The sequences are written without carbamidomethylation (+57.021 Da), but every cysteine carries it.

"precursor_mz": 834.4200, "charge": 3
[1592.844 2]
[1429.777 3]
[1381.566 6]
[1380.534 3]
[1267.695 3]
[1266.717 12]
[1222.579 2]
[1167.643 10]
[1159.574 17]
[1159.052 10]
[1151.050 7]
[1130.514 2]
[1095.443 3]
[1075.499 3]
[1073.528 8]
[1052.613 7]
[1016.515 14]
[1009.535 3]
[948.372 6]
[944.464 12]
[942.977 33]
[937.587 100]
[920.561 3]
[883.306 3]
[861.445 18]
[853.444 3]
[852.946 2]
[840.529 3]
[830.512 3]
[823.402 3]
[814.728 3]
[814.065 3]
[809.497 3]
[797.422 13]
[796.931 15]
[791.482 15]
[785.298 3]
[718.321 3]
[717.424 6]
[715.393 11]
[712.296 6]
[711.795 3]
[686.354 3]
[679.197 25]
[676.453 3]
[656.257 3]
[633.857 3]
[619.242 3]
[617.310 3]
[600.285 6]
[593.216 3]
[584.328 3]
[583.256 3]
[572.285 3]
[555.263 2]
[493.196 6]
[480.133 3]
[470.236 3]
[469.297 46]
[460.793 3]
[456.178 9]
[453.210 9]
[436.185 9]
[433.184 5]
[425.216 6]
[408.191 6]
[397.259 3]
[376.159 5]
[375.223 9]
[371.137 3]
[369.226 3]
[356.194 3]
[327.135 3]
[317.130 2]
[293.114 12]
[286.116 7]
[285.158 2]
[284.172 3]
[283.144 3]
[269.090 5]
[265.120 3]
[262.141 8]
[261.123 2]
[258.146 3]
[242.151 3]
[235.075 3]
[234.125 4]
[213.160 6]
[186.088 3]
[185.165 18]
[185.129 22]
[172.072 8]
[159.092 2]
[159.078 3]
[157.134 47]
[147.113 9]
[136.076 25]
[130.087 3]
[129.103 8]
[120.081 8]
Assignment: ALGNNFYEYYVDDPPRIVLDK
Chance of being right: 0.99
Molecular formula: C116H169N27O35
Theoretical neutral mass: 2500.2274 Da
Backbone bonds with an ion: 16 of 20
Species: Homo sapiens
Labelled peaks:
y1 147.113
y2 262.141
y3 375.223
y7 840.529
y8 937.587
y8(2+) 469.297
y9 1052.613
y10 1167.643
y10(2+) 584.328
y11 1266.717
y11(2+) 633.857
y12 1429.777
y12(2+) 715.393
y13 1592.844
y13(2+) 796.931
y14(2+) 861.445
y15(2+) 942.977
y16(2+) 1016.515
y17(2+) 1073.528
y19(2+) 1159.052
b2 185.129
b3 242.151
b4 356.194
b5 470.236
b6 617.310
y1-H2O 129.103
y1-NH3 130.087
y8-NH3 920.561
b5-NH3 453.210
b6-NH3 600.285
a2 157.134
internal GN 172.072
internal IV-CO 185.165
internal IV 213.160
internal YE-CO 265.120
internal LGN 285.158
internal GNN 286.116
internal YE 293.114
internal YY 327.135
internal GNNF 433.184
internal YEY 456.178
internal YVDD 493.196
internal YEYY 619.242
internal PPRIVL 676.453
immonium F 120.081
immonium Y 136.076

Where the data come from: Origin (species): Homo sapiens. Cleavage enzyme: trypsin. Precursors were fragmented using HCD.